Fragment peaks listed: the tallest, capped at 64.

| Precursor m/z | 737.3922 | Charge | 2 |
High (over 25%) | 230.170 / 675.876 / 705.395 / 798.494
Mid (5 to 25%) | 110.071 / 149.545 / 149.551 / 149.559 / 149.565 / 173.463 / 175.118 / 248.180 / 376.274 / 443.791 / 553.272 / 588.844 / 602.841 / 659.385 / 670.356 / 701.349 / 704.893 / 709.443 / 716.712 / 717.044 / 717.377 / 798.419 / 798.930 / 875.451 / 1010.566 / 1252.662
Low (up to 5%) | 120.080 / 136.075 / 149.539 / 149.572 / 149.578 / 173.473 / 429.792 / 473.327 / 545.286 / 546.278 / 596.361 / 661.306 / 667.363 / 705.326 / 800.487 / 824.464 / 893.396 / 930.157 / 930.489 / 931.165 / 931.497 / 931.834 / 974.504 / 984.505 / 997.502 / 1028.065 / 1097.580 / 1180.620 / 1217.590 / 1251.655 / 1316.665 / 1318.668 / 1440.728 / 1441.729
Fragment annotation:
  136.075 immonium Y
  230.170 whole tag
  376.274 y1
  596.361 y3
  701.349 b4-CH4SO
  705.395 parent-CH4SO^2
  709.443 y4
  824.464 y5
  984.505 y6
  1097.580 y7
Candidates, best first: {"[TMT6plex]-M[Oxidation]LC[Carbamidomethyl]DLGYK[TMT6plex]": "fairly high, 90%"}
Chemical formula: C59[13C]8H110N12[15N]2O18S2
Precursor error: -5.1 ppm
Intensity explained: 32%
Bond coverage: 6 of 7
Protein match: 2-isopropylmalate synthase (CTHT_0012270, G0S142)
Position in protein: 62-69
Protein's organism: Chaetomium thermophilum

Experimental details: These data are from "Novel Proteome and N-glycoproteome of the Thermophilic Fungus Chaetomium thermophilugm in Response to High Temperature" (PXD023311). Source species: Thermochaetoides thermophila. Recorded for this sample: strain: CGMCC 3.17990; material: mycelium; medium: CCM medium; time: 3 days growth; temperature: 30, 50 and 55 °C mixed in one TMT set; fraction: 13. The digest was prepared with trypsin. Acquisition: HCD on Q Exactive Plus.